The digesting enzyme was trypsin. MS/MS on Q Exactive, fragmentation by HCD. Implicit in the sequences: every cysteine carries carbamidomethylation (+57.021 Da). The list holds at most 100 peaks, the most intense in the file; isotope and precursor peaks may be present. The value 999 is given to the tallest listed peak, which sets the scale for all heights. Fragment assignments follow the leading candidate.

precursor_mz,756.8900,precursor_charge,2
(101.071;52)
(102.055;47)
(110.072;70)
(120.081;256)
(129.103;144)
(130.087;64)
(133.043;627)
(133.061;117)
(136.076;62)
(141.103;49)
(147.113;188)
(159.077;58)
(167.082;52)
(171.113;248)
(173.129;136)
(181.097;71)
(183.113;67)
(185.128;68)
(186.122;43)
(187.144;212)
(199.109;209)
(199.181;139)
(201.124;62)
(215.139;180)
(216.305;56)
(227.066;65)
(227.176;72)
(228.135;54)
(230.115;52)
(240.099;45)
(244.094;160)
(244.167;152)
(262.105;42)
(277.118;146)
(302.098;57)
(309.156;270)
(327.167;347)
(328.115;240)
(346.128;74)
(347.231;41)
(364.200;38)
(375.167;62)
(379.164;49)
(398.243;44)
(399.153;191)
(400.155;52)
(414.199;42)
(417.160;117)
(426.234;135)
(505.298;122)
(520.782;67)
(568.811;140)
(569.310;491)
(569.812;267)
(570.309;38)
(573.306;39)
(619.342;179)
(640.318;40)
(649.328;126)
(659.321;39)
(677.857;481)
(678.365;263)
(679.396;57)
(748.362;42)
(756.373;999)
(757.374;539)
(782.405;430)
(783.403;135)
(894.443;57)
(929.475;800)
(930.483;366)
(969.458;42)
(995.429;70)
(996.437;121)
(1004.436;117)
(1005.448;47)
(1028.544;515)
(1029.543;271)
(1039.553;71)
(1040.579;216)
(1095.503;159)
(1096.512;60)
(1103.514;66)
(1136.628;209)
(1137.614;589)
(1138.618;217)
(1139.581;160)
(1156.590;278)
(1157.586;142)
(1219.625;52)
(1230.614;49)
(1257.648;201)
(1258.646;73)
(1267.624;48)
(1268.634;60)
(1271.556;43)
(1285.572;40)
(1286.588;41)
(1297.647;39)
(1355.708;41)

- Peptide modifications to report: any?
  Modifications to report: none.

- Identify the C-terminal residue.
  Residue: lysine (K).

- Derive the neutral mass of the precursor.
  The m/z less the proton mass (1.00728), all multiplied by 2, is 1511.765 Da.

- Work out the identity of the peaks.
  101.071 = imm Q | 120.081 = imm F | 129.103 = y1-H2O | 130.087 = y1-NH3 | 136.076 = imm Y | 147.113 = y1 | 159.077 = b2 | 228.135 = a3 | 309.156 = int(PTQ-H2O) | 327.167 = int(PTQ) | 347.231 = y3 | 414.199 = int(SPTQ) | 426.234 = int(PTQV) | 505.298 = y5 | 573.306 = int(PTQVF) | 619.342 = y6 | 677.857 = y12(2+) | 678.365 = y12(2+) 13C | 782.405 = y7 | 783.403 = y7 13C | 894.443 = b8 | 929.475 = y8 | 930.483 = y8 13C | 1028.544 = y9 | 1029.543 = y9 13C | 1139.581 = y10-NH3 | 1156.590 = y10 | 1157.586 = y10 13C | 1257.648 = y11 | 1258.646 = y11 13C

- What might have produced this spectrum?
  ASPTQVFYNGTTVK
Chance of being right: 0.99

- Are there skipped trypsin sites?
  None.

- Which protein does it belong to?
  ATP synthase F(1) complex subunit delta, mitochondrial (ATP5D, A0A1D5NW93, Gallus gallus), residues 36 to 49.